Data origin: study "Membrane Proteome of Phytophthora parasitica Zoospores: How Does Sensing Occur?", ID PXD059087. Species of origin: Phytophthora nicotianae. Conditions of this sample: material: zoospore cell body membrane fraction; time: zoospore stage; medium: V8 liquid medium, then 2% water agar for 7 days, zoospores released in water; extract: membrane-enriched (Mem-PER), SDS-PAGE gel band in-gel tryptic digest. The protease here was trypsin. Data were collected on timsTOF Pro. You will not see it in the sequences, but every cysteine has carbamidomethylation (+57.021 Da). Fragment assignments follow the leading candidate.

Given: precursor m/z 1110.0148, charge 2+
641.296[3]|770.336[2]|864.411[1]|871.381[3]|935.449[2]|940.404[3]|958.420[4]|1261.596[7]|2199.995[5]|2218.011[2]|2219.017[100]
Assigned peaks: 864.41 (y8) | 935.45 (y9 +A) | 1261.60 (y13) | 641.30 (b6) | 770.34 (b7 +E) | 871.38 (b8 +T) | 958.42 (b9 +S) | 940.40 (b9-H2O) | 2219.02 (parent)
What it could be: {"SGYSFVETSPGTAAGEESSSLR": "90%"}
Chemical formula: C93H143N25O38
Calculated monoisotopic mass: 2218.0026 Da
Mass error: +5.6 ppm
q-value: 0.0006
Measured neutral mass: 2218.015 Da